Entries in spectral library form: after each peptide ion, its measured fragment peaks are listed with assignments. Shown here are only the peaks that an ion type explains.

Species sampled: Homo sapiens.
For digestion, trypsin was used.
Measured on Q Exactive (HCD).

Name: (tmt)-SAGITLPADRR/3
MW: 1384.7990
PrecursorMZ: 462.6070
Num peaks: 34
141.102 1 int PA-28
157.109 2 y1-18
158.092 4 y1-17
166.114 43 y2(2+)
169.097 2 int PA
175.119 55 y1
230.170 20 cleaved tag
259.145 2 y4(2+)
272.136 2 int DR
284.124 8 int PAD
299.159 15 y5-17(2+)
307.672 40 y5(2+)
313.209 4 y2-18
314.195 15 y2-17
317.202 10 b1
331.220 18 y2
364.213 4 y6(2+)
388.239 14 b2
440.225 21 int PADR
445.261 100 b3
499.276 2 y4-18
500.257 6 y4-17
530.350 29 a4
558.345 86 b4
596.326 29 y5-18
597.310 27 y5-17
614.337 24 y5
631.398 8 a5
641.382 28 b5-18
659.393 51 b5
754.462 3 b6-18
772.479 4 b6
811.445 3 y7-17
1055.595 3 b9
ID confidence: firm, 99%

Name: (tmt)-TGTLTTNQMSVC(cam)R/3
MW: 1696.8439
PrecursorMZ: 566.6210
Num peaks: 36
133.043 9 immonium C(cam)
158.092 8 y1-17
175.119 28 y1
198.087 3 int TN-18
216.098 6 int TN
230.170 61 cleaved tag
243.108 6 int NQ
303.223 3 a1
318.123 29 y2-17
331.217 10 b1
335.149 19 y2
347.138 3 int QMS
381.673 5 y6-18(2+)
388.238 15 b2
417.191 5 y3-17
434.218 16 y3
461.292 20 a3
471.276 17 b3-18
489.287 100 b3
503.241 2 y4-18
521.249 71 y4
574.376 23 a4
584.360 10 b4-18
602.371 59 b4
652.290 47 y5
675.423 9 a5
685.408 24 b5-18
703.419 24 b5
763.322 17 y6-17
780.349 18 y6
786.456 12 b6-18
804.470 6 b6
877.364 8 y7-17
894.391 14 y7
918.507 5 b7
995.436 2 y8
ID confidence: firm, 99%

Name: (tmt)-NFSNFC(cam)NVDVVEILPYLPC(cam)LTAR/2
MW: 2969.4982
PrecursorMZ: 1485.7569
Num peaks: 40
175.119 19 y1
230.170 66 cleaved tag
258.091 23 int PC(cam)
261.123 6 int PY
316.219 9 a1
344.213 63 b1
347.204 4 y3
371.175 8 int LPC(cam)
374.208 5 int LPY
460.290 5 y4
463.286 31 a2
472.223 5 int PC(cam)LT
491.283 33 b2
543.262 6 int PC(cam)LTA
578.315 31 b3
664.361 17 a4
692.357 62 b4
700.347 19 y6-17
717.371 65 y6
811.430 24 a5
839.427 25 b5
971.459 14 a6
999.455 8 b6
1090.573 100 y9
1096.474 5 b7-17
1113.500 35 b7
1203.661 37 y10
1212.569 9 b8
1310.568 16 b9-17
1316.742 23 y11
1327.594 50 b9
1426.660 20 b10
1445.781 21 y12
1525.731 7 b11
1544.848 20 y13
1643.928 33 y14
1654.765 15 b12
1758.948 21 y15
1863.912 6 b14-17
1880.938 7 b14
ID confidence: firm, 99%

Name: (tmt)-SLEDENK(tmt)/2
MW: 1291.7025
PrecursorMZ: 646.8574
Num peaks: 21
230.170 100 cleaved tag
289.207 7 a1
317.202 20 b1
376.275 39 y1
402.293 5 a2
430.287 9 b2
473.293 2 y2-17
490.318 13 y2
531.334 1 a3
559.328 11 b3
601.353 3 y3-18
619.361 22 y3
637.859 3 precursor-18(2+)
674.355 30 b4
734.389 8 y4
775.409 2 a5
803.399 11 b5
845.422 2 y5-18
863.433 6 y5
917.445 8 b6
976.515 11 y6
ID confidence: firm, 99%